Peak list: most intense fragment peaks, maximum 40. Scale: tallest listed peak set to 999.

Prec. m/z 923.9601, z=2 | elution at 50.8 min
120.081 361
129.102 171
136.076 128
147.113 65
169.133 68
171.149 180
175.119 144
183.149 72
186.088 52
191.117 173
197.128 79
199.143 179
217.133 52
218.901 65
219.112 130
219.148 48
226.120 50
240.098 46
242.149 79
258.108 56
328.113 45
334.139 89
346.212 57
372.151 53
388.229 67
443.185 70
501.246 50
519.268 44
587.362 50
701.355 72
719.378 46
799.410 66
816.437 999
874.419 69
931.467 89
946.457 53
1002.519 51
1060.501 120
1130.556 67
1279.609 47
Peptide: VVFADGQQADPSLMNVR
Confidence in the match: firm, 99%
Monoisotopic mass: 1845.9043 Da
Explained intensity: 68%
Cleavages seen: 11 of 16
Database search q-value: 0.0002
Neutral mass: 1845.906 Da
Annotated peaks:
120.08 → imm F
171.15 → a2
175.12 → y1
186.09 → internal-GQ
191.12 → internal-FA-CO
199.14 → b2
219.11 → internal-FA
334.14 → internal-FAD
346.21 → b3
372.15 → internal-ADGQ
388.23 → y3
443.19 → internal-QQAD
519.27 → y4
719.38 → y6
799.41 → y7-NH3
816.44 → y7
874.42 → y16²⁺
931.47 → y8
1002.52 → y9
1130.56 → y10

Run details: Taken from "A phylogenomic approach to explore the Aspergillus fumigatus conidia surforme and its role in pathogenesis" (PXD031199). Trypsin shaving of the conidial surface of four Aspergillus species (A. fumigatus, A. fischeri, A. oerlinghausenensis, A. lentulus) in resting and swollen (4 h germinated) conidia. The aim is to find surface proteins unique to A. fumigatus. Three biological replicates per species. Sample details: material: conidial surface peptides (trypsin shaving); medium: potato dextrose agar. The digesting enzyme was trypsin. Which instrument? Q Exactive HF.